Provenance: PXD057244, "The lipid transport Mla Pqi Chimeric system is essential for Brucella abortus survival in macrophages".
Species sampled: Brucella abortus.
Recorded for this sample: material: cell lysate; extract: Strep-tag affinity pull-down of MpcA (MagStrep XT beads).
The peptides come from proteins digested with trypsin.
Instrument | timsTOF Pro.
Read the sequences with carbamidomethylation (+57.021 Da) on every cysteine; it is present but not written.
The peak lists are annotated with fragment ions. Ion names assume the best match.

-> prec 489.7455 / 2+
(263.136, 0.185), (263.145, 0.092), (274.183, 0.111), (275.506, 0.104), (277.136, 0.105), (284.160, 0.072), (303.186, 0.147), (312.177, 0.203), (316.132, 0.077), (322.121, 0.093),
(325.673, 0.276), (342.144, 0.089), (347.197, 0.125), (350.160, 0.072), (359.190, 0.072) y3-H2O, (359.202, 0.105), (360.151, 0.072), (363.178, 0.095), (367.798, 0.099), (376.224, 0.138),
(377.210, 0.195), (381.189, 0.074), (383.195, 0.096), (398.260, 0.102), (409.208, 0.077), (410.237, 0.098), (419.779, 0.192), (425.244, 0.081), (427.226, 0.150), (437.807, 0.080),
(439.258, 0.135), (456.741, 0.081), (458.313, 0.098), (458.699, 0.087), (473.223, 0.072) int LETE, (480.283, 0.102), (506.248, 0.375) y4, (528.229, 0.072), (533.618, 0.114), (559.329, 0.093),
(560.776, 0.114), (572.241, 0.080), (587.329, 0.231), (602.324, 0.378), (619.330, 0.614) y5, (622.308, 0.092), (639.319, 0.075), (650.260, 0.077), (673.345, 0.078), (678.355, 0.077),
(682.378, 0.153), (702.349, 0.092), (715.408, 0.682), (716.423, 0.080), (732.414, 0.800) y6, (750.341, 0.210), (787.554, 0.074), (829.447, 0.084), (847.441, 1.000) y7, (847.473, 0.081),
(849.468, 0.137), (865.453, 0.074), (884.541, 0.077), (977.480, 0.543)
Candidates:
* MDLLETEK [almost certain]
PTMs: none
Elemental formula: C41H71N9O16S
Calculated monoisotopic mass: 977.4739 Da
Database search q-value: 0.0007
Taxon: Brucella abortus
Precursor neutral mass: 977.476 Da
Order not shown by the fragments: E5-K8